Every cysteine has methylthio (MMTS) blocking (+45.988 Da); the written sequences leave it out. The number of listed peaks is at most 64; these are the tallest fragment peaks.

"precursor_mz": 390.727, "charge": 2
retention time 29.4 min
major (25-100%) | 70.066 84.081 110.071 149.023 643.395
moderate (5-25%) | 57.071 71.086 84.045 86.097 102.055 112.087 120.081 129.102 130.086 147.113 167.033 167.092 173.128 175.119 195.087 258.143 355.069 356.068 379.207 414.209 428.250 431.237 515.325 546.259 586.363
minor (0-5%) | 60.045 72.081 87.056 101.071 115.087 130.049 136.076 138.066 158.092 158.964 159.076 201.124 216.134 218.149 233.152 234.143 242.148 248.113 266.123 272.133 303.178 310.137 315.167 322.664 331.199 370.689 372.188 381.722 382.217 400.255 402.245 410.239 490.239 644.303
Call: HGAIINR 0.99
Molecular formula: C33H57N13O9 | Calculated mass: 779.4402 Da | Cleavages seen: 5 of 6 | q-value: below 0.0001 | Protein match: Protein kinase C-like 1 (PKC1, P24583) | Precursor neutral mass: 779.439 Da | Order taken from the database: I5-N6
Annotation:
immonium L/I	86.10
immonium N	87.06
immonium H	110.07
immonium R-NH3	112.09
y1-NH3	158.09
a2	167.09
y1	175.12
b2	195.09
int(GAI)	242.15
b3-H2O	248.11
b3	266.12
y2-NH3	272.13
b4	379.21
precursor-H2O(2+)	381.72
precursor-NH3(2+)	382.22
y3	402.25
y4	515.33
y5	586.36
y6	643.40

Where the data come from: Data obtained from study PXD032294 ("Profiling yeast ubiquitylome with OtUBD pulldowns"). Species: Saccharomyces cerevisiae. Recorded for this sample: material: whole cell lysate, affinity pulldown eluate; medium: YPD; time: mid-exponential phase. Enzymatic digestion was performed using trypsin. Instrument = Q Exactive.